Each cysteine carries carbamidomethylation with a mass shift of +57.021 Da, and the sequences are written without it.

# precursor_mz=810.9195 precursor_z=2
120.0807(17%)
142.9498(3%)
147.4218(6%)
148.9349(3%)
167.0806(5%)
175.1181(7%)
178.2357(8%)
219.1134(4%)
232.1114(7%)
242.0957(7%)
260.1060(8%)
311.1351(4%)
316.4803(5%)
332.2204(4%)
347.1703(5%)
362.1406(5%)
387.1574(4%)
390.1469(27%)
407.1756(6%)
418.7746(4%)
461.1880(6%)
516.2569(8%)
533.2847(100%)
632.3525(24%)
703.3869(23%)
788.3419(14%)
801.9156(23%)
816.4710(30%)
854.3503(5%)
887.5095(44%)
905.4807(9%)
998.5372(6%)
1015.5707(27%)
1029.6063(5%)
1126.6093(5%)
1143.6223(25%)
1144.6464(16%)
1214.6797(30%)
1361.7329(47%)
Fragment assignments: [(120.08, "imm(F)"), (175.12, "y1"), (219.11, "int(FA)"), (232.11, "a2"), (242.10, "b2-H2O"), (260.11, "b2"), (347.17, "int(FAQ)"), (390.15, "b3-NH3"), (407.18, "b3"), (461.19, "b4-NH3"), (516.26, "y4-NH3"), (533.28, "y4"), (632.35, "y5"), (703.39, "y6"), (788.34, "b7-NH3"), (801.92, "prec-H2O++"), (816.47, "y7"), (887.51, "y8"), (998.54, "y9-NH3"), (1015.57, "y9"), (1126.61, "y10-NH3"), (1143.62, "y10"), (1214.68, "y11"), (1361.73, "y12")]
Best match: QMFAQQALAVPFNR (secure, 99%)
Chemical formula: C73H113N21O19S
Bonds covered: 10 of 13
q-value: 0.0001
Protein match: Uncharacterized protein LOC113502796 (LOC113502796, A0A7E5WHY2)
Protein positions: 20-33
Measured neutral mass: 1619.824 Da
Order taken from the database: Q1-M2, P11-N13

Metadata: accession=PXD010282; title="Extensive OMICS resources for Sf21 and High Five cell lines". Species listed for the study: Spodoptera frugiperda and Trichoplusia ni. The digestion used trypsin. Note that fragments of known charge are reported as if singly charged.